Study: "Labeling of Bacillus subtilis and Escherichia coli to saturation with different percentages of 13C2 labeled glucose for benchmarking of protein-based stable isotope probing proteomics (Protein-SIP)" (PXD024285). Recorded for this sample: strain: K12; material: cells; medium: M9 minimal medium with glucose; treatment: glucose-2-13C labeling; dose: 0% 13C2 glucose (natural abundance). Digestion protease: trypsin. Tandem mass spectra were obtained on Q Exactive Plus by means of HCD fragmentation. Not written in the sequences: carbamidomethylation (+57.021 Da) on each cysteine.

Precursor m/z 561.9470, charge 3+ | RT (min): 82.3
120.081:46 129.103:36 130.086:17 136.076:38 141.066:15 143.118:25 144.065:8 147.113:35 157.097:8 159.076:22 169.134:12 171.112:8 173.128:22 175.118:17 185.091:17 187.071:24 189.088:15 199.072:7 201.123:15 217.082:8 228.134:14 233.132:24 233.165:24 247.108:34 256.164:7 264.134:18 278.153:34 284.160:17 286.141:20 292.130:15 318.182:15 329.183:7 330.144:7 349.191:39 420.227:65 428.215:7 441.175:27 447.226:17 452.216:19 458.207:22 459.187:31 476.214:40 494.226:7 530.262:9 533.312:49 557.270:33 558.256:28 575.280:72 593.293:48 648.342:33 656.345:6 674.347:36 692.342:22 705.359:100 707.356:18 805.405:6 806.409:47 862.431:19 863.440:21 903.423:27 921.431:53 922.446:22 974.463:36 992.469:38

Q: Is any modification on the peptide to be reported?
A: Nope.

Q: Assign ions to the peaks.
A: y1-H2O 129.103 | y1-NH3 130.086 | imm. Y 136.076 | int TG-H2O 141.066 | int VA-CO 143.118 | y1 147.113 | int TG 159.076 | int VA 171.112 | int TV-CO 173.128 | int AD 187.071 | int DT-CO 189.088 | int DT-H2O 199.072 | int TV 201.123 | int DT 217.082 | int IAA 256.164 | a2 264.134 | y2 278.153 | int VAD 286.141 | b2 292.130 | y3 349.191 | y4 420.227 | y9-H2O²⁺ 452.216 | b4-H2O 476.214 | b4 494.226 | y5 533.312 | b5-H2O 575.280 | b5 593.293 | y6 648.342 | b6-H2O 674.347 | y7 705.359 | y8 806.409 | y9-H2O 903.423 | y9 921.431 | y10-H2O 974.463 | y10 992.469

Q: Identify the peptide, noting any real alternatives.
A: QYTTVVADTGDIAAMK, 99%

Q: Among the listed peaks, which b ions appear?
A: b2, b4 and b5.